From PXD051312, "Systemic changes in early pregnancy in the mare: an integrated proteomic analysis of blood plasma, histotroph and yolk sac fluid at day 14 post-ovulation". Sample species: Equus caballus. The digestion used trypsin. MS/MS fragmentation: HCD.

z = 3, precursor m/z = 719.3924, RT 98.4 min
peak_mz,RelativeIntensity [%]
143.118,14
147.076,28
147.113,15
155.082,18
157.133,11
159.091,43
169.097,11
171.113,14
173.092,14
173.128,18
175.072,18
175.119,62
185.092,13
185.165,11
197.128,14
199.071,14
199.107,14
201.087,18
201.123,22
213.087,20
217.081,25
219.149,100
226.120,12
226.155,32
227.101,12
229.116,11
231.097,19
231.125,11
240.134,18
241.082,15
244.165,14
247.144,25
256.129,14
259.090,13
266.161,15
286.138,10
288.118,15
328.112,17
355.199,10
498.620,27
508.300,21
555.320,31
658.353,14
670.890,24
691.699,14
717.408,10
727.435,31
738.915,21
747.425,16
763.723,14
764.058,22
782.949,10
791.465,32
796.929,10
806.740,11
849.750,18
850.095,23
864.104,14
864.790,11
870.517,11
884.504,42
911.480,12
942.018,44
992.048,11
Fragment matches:
| m/z | ion |
|---|---|
| 870.517 | y8 |
| 670.890 | y12(2+) |
| 727.435 | y13(2+) +I |
| 791.465 | y14(2+) +Q |
| 884.504 | y15(2+) +W |
| 942.018 | y16(2+) +D |
| 175.072 | b2 +SS |
| 201.087 | y2-NH3 |
| 782.949 | y14-NH3(2+) |
| 256.129 | b3-H2O |
| 147.076 | a2 |
| 159.091 | immonium W |
Shortlist:
1) SSVDWQISQVRALLRAQQA	0.90
Formula: C93H154N30O29 | Intensity explained: 25% | Backbone bonds with an ion: 7 of 18 | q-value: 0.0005 | Order not shown by the fragments: S8-R11, A12-A19